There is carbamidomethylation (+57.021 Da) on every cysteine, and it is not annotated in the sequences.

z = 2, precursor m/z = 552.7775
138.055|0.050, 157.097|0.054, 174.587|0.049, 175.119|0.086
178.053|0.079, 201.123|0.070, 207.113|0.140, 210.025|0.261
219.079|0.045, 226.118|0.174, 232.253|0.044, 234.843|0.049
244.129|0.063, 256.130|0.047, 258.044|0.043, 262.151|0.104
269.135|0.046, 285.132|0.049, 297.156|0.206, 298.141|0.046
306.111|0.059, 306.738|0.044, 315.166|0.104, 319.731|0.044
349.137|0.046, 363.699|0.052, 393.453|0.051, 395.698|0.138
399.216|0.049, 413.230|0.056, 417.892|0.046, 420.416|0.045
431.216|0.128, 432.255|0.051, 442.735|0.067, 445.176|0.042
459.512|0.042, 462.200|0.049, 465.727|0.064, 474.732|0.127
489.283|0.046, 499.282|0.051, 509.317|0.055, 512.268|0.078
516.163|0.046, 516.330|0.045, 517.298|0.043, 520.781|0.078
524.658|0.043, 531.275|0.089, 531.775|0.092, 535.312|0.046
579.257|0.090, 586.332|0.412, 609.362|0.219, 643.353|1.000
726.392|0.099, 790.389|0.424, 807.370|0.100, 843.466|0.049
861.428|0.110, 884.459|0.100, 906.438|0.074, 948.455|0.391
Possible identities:
* [Carbamyl]-LSAM[Oxidation]GPGGLSR (prob. 80%)
Marked peaks:
y1+ 175.119
y2+ 262.151
y4+ 432.255
y5+ 489.283
y6+ 586.332
y7+ 643.353
y8+ 790.389
y8++ 395.698
y9+ 861.428
y9++ 431.216
y10+ 948.455
y10++ 474.732
b1+ 157.097
b2+ 244.129
b3+ 315.166
b4+ 462.200
y8-CH4SO+ 726.392
y8-CH4SO++ 363.699
y9-CH4SO++ 399.216
y10-CH4SO+ 884.459
y10-CH4SO++ 442.735
y10-H2O++ 465.727
b2-H2O+ 226.118
b3-H2O+ 297.156
precursor-CH4SO++ 520.781
internal LS 201.123
internal AM[Oxidation] 219.079
internal SAM[Oxidation] 306.111

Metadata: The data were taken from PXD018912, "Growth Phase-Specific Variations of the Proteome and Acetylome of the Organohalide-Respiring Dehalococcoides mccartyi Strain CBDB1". Organism(s): Dehalococcoides mccartyi CBDB1. The sample: strain: CBDB1; material: cells; medium: carbonate-buffered synthetic medium with acetate, hydrogen and 1,2,3-trichlorobenzene. The peptides come from proteins digested with trypsin.